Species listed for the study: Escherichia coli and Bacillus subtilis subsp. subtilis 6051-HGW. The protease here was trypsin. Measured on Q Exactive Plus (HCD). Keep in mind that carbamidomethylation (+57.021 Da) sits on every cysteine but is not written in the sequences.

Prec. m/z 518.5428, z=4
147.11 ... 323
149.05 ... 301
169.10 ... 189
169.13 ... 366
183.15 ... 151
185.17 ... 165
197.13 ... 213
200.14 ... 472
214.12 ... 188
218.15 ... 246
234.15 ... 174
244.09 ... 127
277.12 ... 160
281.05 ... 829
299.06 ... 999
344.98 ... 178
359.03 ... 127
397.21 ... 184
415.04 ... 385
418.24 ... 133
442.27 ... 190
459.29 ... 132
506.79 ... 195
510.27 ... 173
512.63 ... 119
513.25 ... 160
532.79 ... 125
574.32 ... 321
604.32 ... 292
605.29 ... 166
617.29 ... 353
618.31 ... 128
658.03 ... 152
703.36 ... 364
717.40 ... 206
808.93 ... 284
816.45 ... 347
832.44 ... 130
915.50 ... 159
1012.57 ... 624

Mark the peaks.
mz,ion
147.11,y1
200.14,y2-H2O
214.12,b2
218.15,y2
442.27,y4-NH3
459.29,y4
506.79,y9++
574.32,y5
658.03,y17+++
703.36,y6
808.93,y14++
816.45,y7
1012.57,y9

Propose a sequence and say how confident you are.
VNLKFEEAKPVLEDQLAK
How sure: almost certain, 99%

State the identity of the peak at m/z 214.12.
The peak at m/z 214.12 is assigned to b2, which represents the first 2 residues (VN), charge 1+.

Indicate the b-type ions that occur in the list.
b2.

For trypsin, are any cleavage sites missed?
Count: 1. Location: after K4.

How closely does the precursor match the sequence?
By calculation the m/z is 518.5413, which means an error of +2.9 ppm.